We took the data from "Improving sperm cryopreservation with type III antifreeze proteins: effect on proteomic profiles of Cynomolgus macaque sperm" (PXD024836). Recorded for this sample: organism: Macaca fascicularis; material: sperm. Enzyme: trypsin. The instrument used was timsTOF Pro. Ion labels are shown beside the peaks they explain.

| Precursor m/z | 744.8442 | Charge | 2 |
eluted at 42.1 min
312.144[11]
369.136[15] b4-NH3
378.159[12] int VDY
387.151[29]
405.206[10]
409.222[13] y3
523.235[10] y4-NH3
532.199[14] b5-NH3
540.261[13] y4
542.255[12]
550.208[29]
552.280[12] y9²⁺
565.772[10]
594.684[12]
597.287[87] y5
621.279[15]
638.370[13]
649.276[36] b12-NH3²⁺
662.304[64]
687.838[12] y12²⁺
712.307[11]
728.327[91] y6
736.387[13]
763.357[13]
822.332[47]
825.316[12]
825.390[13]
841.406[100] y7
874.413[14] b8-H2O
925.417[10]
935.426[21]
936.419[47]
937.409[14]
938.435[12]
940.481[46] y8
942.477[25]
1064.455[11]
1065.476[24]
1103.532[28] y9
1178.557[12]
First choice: NGVDYVIMGMPHR 90%
Elemental formula: C64H101N19O18S2
Precursor error: -18.5 ppm
Intensity explained: 51%
Bonds covered: 8 of 12
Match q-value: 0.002
Specificity: one end was not made by the enzyme
Residues whose order the peaks leave open: G2-D4, P11-R13